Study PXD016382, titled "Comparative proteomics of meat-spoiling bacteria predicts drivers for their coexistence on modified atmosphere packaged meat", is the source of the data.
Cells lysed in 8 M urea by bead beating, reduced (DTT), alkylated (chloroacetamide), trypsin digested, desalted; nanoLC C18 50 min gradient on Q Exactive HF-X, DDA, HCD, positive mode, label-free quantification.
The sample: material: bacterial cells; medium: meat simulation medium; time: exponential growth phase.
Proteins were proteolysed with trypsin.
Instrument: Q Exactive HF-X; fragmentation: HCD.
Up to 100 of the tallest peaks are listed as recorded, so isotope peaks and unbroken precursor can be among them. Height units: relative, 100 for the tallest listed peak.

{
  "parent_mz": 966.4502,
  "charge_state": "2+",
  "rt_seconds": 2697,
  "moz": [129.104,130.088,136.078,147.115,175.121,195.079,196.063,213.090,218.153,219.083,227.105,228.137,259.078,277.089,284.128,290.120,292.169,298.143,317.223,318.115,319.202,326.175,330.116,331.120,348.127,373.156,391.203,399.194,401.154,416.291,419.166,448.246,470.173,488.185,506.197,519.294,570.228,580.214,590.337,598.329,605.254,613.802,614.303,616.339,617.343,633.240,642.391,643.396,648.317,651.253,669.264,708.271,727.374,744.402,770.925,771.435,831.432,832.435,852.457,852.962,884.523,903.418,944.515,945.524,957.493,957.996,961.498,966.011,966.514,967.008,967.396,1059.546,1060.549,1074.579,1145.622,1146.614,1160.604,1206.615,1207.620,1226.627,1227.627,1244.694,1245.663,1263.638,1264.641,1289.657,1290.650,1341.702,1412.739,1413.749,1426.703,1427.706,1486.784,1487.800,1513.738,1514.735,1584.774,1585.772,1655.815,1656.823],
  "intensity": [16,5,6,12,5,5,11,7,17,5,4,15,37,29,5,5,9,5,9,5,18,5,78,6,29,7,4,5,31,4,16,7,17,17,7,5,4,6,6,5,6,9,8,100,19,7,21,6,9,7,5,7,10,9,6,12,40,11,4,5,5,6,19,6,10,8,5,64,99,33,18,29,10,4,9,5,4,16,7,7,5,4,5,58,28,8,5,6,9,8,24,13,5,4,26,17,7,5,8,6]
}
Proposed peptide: EM[Oxidation]AASYGFDISQPAETAK
Estimated confidence: 0.99
PTMs: oxidation on M2 | Theoretical neutral mass: 1930.8619 Da | Bonds covered: 15 of 17 | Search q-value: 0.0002 | Protein match: Formate acetyltransferase (pflB, A0AAW9KBM5) | Protein positions: 224-241 | Protein's organism: Carnobacterium maltaromaticum | Measured neutral mass: 1930.886 Da | Order not fixed by the main ion series: E1-M2, P13-A14
Peak annotations:
616.339,y6
330.116,b3-H2O
1263.638,y12
831.432,y8
259.078,b2-H2O
401.154,b4-H2O
277.089,b2
348.127,b3
1059.546,y10
1264.641,y12 13C
1513.738,y14
1426.703,y13
944.515,y9
617.343,y6 13C
319.202,y3
1514.735,y14 13C
488.185,b5-H2O
218.153,y2
129.104,y1-H2O
1206.615,y11
419.166,b4
1427.706,y13 13C
147.115,y1
832.435,y8 13C
1060.549,y10 13C
727.374,y7-NH3
744.402,y7
1655.815,y16
1584.774,y15
213.090,b2-CH4SO
708.271,b7-H2O
448.246,y4
1207.620,y11 13C
651.253,b6-H2O
506.197,b5
331.120,b3-H2O 13C
945.524,y9 13C
136.078,Y immonium
1656.823,y16 13C
219.083,M[Oxidation]A internal
598.329,y6-H2O
130.088,y1-NH3
1585.772,y15 13C
290.120,M[Oxidation]AA internal
399.194,PAET internal
669.264,b6
298.143,PAE internal
284.128,b3-CH4SO